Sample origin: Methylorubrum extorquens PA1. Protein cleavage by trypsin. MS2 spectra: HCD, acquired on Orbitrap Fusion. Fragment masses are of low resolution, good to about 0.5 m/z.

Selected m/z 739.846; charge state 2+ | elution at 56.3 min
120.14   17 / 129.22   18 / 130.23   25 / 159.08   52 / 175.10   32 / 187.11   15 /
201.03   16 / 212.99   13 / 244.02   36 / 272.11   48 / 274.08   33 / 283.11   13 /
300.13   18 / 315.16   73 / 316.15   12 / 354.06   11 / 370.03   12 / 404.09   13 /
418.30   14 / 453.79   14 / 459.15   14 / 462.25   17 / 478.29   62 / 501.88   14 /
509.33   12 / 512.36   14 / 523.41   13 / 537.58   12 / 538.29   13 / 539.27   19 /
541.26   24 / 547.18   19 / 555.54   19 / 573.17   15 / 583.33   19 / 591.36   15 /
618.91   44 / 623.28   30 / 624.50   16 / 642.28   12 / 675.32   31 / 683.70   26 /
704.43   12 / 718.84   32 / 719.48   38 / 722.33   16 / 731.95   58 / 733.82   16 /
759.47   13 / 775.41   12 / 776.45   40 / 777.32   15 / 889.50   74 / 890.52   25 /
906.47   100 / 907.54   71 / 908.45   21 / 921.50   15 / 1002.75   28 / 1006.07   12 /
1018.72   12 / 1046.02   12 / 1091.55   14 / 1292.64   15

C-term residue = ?
Arginine, i.e. R.

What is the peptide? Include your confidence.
{"WSNGQPWGYEVR": "secure"}

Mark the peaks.
175.10 y1; 623.28 y5; 906.47 y7; 453.79 y7^2+; 1091.55 y9; 1292.64 y11; 573.17 b5; 370.03 b3-H2O; 642.28 a6; 274.08 b2 or y2; 907.54 y7 13C

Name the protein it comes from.
Lytic murein transglycosylase (BK022_13085, A0A1S1P5H7), residues 228 to 239 (shared; other genes: 1).

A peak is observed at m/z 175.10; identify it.
Identity of m/z 175.10: y1 - the last residue (R), charge 1+.

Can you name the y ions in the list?
y1, y5, y7, y9 and y11.

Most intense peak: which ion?
m/z 906.47 is due to y7, that is, the last 7 residues (PWGYEVR), charge 1+.